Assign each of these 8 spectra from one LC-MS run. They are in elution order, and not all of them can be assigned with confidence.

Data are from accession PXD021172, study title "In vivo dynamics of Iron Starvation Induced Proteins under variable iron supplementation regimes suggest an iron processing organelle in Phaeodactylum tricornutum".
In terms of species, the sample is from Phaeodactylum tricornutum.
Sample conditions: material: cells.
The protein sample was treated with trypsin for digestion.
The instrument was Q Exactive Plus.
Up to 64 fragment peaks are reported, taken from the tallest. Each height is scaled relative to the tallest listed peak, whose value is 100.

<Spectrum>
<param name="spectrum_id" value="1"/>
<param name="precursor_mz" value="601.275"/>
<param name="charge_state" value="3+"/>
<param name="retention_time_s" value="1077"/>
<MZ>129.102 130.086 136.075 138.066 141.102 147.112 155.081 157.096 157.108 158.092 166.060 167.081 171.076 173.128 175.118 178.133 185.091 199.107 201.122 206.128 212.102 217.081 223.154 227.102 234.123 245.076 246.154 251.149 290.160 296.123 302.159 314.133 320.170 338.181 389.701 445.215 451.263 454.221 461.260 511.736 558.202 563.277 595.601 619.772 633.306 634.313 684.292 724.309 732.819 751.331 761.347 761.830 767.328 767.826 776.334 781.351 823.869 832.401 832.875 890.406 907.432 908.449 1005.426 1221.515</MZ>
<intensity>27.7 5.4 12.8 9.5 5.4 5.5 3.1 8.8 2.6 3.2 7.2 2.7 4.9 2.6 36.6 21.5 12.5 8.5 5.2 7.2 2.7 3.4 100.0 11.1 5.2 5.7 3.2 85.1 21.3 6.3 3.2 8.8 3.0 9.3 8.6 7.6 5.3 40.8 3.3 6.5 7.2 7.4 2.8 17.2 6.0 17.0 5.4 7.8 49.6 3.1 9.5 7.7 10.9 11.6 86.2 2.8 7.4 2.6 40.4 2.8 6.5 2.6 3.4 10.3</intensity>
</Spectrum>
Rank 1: HLSPESEDEQD[+57.0215]FRR - 0.60 / HLSPESEDE[+57.0215]QDFRR - 0.15
The peaks do not settle the modification site.
Fragment assignments for the first candidate: 157.096 int SP-CO, 157.108 y1-H2O, 158.092 y1-NH3, 167.081 int SP-H2O, 173.128 int LS-CO, 175.118 y1, 185.091 int SP, 199.107 int PE-CO, 201.122 int LS, 217.081 int ES, 223.154 a2, 227.102 int PE, 245.076 int ED, 251.149 b2, 296.123 int SPE-H2O, 314.133 int SPE, 320.170 b3-H2O, 338.181 b3, 389.701 y5^2, 445.215 y6-H2O^2, 454.221 y6^2, 461.260 y3-NH3, 511.736 y7^2, 558.202 int PESED, 595.601 parent-NH3^3, 619.772 y9^2, 684.292 y10^2, 724.309 y11-NH3^2, 732.819 y11^2, 767.328 y12-H2O^2, 767.826 y12-NH3^2, 776.334 y12^2, 823.869 y13-H2O^2, 832.875 y13^2, 890.406 y6-NH3, 907.432 y6, 1005.426 y7-NH3, 1221.515 y9-NH3

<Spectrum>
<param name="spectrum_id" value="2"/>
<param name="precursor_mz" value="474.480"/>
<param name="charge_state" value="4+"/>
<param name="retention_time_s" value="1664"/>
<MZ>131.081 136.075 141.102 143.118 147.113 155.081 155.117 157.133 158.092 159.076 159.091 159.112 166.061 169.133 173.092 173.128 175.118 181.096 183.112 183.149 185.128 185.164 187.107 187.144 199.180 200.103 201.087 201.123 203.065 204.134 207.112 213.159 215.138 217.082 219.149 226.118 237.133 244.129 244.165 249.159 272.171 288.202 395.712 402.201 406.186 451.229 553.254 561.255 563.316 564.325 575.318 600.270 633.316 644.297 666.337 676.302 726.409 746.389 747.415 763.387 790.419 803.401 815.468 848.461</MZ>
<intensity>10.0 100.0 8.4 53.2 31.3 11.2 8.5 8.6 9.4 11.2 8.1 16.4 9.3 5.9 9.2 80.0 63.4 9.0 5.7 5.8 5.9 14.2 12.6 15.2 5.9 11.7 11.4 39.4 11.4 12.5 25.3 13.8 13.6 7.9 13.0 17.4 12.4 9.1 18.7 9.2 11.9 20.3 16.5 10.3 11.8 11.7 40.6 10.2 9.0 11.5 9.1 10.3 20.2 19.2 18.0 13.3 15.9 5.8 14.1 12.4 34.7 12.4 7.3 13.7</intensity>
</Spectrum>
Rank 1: VSDKIAQM[+15.9949]SDHIFAC[+57.0215]R via the M+1 peak - 0.90
Modified residues: oxidation on M8 and carbamidomethylation on C15; Elemental formula: C79H128N24O26S2
Fragment assignments: 158.092 y1-NH3, 159.112 a2, 175.118 y1, 187.107 b2, 402.201 y6^2, 406.186 y3, 553.254 y4, 644.297 y11-CH4SO^2, 666.337 y5, 676.302 y11^2, 803.401 y6

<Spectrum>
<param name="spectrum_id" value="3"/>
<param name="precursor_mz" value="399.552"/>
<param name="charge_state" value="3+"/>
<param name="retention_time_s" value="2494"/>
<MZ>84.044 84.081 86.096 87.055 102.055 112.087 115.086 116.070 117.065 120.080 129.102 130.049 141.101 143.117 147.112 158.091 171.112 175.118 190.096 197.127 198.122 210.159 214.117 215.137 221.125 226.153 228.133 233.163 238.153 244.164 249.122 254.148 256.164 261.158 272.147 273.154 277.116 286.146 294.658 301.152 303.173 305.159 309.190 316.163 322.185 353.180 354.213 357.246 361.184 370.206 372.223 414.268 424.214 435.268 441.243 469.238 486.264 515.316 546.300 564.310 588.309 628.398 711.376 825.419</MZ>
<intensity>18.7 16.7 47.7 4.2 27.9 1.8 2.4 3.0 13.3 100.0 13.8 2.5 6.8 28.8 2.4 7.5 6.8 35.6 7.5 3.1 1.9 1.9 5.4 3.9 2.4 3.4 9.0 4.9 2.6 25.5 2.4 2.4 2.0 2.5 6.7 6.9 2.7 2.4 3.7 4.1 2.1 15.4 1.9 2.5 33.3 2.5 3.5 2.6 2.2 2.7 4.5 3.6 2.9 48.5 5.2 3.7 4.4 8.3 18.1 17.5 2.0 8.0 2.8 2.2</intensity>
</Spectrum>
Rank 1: [+57.0215]-SKVNFEIFR - 0.70
Fragment assignments: 84.044 E-H2O immonium, 84.081 K-NH3 immonium, 86.096 L/I immonium, 87.055 N immonium, 102.055 E immonium, 112.087 R-NH3 immonium, 117.065 a1, 120.080 F immonium, 158.091 y1-NH3, 175.118 y1, 214.117 int VN, 233.163 int IF-CO, 249.122 int FE-CO, 261.158 int IF, 273.154 b2, 277.116 int FE, 305.159 y2-NH3, 322.185 y2, 354.213 b3-H2O, 361.184 int VNF, 372.223 b3, 435.268 y3, 469.238 b4-NH3, 486.264 b4, 546.300 y4-H2O, 564.310 y4, 711.376 y5, 825.419 y6

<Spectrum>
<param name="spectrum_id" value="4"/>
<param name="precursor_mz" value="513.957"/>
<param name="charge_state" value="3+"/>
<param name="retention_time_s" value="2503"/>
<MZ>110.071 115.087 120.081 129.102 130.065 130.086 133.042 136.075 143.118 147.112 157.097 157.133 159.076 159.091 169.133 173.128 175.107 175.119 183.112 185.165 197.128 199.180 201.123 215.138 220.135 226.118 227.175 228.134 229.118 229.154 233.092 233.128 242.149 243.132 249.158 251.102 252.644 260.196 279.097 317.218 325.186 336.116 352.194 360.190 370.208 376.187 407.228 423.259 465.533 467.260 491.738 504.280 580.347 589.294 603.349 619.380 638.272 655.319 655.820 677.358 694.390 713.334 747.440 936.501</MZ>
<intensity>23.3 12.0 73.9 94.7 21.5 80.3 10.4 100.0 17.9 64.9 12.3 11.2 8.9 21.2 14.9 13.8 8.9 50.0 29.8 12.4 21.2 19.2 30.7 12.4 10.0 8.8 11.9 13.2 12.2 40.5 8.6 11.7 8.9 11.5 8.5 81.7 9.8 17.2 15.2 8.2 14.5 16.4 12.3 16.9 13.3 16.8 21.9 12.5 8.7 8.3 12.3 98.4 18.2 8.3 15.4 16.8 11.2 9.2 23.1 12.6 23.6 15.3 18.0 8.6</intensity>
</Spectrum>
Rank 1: KGPSPLNLEVPPYK via the M+1 peak - 0.99
Modified residues: none; Elemental formula: C72H115N17O20
Fragment assignments: 129.102 y1-H2O, 130.086 y1-NH3, 136.075 Y immonium, 147.112 y1, 252.644 y4^2, 325.186 int PLN, 352.194 b4-H2O, 370.208 b4, 407.228 y3, 467.260 b5, 504.280 y4, 580.347 b6, 603.349 y5, 677.358 b7-NH3, 694.390 b7

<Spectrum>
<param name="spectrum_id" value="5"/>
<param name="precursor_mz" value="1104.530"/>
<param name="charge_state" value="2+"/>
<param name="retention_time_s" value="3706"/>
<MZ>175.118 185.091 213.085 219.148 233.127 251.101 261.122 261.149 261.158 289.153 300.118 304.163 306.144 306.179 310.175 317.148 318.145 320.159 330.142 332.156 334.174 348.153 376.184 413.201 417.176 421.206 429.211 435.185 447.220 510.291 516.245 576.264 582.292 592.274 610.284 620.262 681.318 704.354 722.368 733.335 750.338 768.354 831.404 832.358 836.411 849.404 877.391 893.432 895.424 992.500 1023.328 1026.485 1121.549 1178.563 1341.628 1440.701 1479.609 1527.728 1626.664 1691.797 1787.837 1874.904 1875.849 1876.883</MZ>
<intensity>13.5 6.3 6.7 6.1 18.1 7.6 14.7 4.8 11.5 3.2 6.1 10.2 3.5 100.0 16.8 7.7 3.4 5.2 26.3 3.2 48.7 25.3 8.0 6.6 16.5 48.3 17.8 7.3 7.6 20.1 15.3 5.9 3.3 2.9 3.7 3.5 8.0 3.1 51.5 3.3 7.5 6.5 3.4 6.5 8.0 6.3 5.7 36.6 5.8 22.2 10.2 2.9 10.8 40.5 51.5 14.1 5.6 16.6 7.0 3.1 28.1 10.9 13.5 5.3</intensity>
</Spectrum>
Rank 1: [+57.0215]-LYSPYSVYGEVGNPDSLYK - 0.75
Fragment assignments: 185.091 int SP, 213.085 int PD, 233.127 int PY-CO, 251.101 int YS, 261.122 int PY, 300.118 int PDS, 306.179 a2, 310.175 y2, 320.159 int VYG, 330.142 int YSP-H2O, 334.174 b2, 348.153 int YSP, 413.201 int PDSL, 421.206 b3, 435.185 int SPYS, 447.220 int PYSV, 510.291 y4, 576.264 int PDSLY, 610.284 int PYSVY, 681.318 b5, 704.354 y6-H2O, 722.368 y6, 750.338 b6-H2O, 768.354 b6, 836.411 y7, 849.404 b7-H2O, 893.432 y8, 992.500 y9, 1121.549 y10, 1178.563 y11, 1341.628 y12, 1440.701 y13, 1527.728 y14, 1787.837 y16

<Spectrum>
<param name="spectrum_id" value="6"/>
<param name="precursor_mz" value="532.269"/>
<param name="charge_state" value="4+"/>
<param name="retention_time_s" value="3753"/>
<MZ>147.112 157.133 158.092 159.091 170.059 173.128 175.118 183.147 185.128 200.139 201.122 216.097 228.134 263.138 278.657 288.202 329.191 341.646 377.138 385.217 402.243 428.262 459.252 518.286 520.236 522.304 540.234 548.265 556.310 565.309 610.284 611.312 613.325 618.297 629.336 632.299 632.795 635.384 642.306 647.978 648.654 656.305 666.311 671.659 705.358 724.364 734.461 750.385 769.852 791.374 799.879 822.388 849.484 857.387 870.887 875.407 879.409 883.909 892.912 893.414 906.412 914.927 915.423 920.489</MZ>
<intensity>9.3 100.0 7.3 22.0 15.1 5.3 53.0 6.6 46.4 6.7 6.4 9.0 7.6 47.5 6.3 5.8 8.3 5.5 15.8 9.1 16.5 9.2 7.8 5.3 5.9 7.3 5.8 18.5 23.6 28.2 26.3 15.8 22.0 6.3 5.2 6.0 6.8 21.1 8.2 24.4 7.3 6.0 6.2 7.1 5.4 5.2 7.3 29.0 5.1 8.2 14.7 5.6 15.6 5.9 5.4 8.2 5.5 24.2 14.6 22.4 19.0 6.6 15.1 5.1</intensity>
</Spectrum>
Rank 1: IAIADNTVIQEGLGQYNIR plus a calcium ion in place of two protons (+37.947 Da), site not determined - 0.90
Fragment assignments: 157.133 a2, 158.092 y1-NH3, 175.118 y1, 185.128 b2, 228.134 int GLG, 288.202 y2, 385.217 y3-NH3, 402.243 y3, 565.309 y4, 656.305 y11-NH3^2, 750.385 y6, 870.887 y15-NH3^2, 879.409 y15^2, 906.412 y16-NH3^2, 914.927 y16^2, 920.489 y8

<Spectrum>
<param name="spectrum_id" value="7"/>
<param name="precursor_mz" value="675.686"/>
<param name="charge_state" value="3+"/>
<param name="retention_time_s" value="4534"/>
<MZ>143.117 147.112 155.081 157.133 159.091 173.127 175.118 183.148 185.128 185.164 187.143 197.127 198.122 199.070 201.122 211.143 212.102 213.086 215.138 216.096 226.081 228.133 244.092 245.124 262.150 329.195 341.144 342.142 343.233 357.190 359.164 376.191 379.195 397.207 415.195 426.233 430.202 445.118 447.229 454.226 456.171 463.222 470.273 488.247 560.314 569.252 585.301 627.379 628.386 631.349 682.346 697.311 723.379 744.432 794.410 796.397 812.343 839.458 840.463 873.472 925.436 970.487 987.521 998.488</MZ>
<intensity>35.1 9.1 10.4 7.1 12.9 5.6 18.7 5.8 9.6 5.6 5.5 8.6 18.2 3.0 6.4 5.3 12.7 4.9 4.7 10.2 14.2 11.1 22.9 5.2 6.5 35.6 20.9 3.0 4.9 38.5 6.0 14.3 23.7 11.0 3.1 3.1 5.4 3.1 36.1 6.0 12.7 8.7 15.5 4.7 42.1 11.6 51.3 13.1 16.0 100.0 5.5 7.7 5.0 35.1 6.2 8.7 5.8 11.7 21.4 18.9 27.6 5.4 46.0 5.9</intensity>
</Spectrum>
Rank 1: [+57.0215]-IWLDPNEINEIALANSR - 0.75
Fragment assignments: 143.117 a1, 157.133 int IA-CO, 159.091 W immonium, 175.118 y1, 185.128 int IA, 212.102 int PN, 213.086 int DP, 216.096 int NE-CO, 226.081 int NE-H2O, 228.133 int IN, 244.092 int NE, 245.124 y2-NH3, 262.150 y2, 329.195 a2, 341.144 int PNE, 357.190 b2, 359.164 y3-NH3, 376.191 y3, 415.195 int WLD, 430.202 y4-NH3, 447.229 y4, 454.226 int PNEI, 456.171 int DPNE, 470.273 b3, 560.314 y5, 585.301 b4, 631.349 y6, 682.346 b5, 697.311 int PNEINE, 744.432 y7, 796.397 b6, 873.472 y8, 925.436 b7, 970.487 y9-NH3, 987.521 y9

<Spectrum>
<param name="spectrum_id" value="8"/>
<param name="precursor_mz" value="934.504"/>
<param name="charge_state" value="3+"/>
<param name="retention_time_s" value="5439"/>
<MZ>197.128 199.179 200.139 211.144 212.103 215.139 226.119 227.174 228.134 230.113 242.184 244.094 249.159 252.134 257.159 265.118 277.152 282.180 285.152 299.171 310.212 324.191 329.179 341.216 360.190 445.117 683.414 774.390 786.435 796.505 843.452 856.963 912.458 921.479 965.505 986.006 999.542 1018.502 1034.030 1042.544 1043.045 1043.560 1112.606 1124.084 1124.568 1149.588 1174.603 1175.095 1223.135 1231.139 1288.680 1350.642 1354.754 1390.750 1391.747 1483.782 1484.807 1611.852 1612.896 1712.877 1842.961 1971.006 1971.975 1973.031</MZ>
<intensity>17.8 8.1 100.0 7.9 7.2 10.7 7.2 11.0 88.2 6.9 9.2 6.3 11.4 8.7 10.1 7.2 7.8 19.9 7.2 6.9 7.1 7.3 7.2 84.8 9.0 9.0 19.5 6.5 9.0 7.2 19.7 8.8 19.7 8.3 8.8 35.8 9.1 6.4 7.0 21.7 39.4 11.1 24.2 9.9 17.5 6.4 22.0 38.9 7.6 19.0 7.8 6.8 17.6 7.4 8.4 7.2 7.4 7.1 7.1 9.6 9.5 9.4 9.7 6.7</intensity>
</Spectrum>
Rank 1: NLILTYIEETQEEILRPLTQAE[+57.0215]K - 0.50 / NLILTYIEETQEE[+57.0215]ILRPLTQAEK - 0.10
The peaks do not settle the modification site.
Fragment assignments for the first candidate: 197.128 int LT-H2O, 199.179 int LI-CO, 200.139 a2, 211.144 int PL, 212.103 int TQ-H2O, 215.139 int LT, 227.174 int LI, 228.134 b2, 230.113 int TQ, 249.159 int YI-CO, 265.118 int TY, 277.152 int YI, 324.191 b3-NH3, 341.216 b3, 843.452 y7, 856.963 y14^2, 921.479 y15^2, 986.006 y16^2, 999.542 y8, 1034.030 y17-NH3^2, 1042.544 y17^2, 1043.045 y17^2+i, 1124.084 y18^2, 1174.603 y19^2, 1175.095 y19^2+i, 1231.139 y20^2, 1354.754 y11, 1483.782 y12, 1611.852 y13, 1971.006 y16